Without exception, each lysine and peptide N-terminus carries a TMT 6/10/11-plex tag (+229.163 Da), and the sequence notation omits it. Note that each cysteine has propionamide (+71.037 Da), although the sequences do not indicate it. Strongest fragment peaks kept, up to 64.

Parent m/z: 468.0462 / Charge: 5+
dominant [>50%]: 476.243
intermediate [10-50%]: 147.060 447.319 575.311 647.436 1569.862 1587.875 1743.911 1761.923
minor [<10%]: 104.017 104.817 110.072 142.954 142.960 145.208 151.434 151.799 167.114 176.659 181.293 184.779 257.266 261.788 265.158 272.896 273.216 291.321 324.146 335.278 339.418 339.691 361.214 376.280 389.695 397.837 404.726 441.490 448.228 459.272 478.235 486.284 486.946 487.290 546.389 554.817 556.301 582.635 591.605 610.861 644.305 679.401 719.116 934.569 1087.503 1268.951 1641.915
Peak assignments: 376.280 y1 +K | 447.319 y2 +A | 546.389 y3 +V | 647.436 y4 +T | 610.861 y8^2 | 679.401 y9^2 +H | 486.946 y10^3 +T | 1587.875 y11 +E | 1761.923 y12 +C | 361.214 b1 +M | 476.243 b2 +D | 575.311 b3 +V | 1569.862 y11-H2O | 1743.911 y12-H2O | 110.072 immonium H
Ranked matches:
* MDVCETHLHWHTVAK, 99%
Modified residues: only the fixed ones | Formula: C98[13C]8H164N26[15N]2O27S2 | Monoisotopic mass: 2335.1971 Da | From protein: Amyloid-beta precursor protein (App, P12023) | Position in protein: 141-155 | Organism: Mus musculus | Observed mass: 2335.195 Da | Order not shown by the fragments: L8-H11

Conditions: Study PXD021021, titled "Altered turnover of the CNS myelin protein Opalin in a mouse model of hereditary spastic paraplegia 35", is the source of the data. The analysed material came from Mus musculus. The sample: material: brain myelin; mixed conditions: wild type and FA2H knockout at 6, 13 and 17 months. Protease for the digest: trypsin. The data come from LTQ Orbitrap Velos. Fragment peaks have been charge-reduced to 1+ wherever their charge could be determined.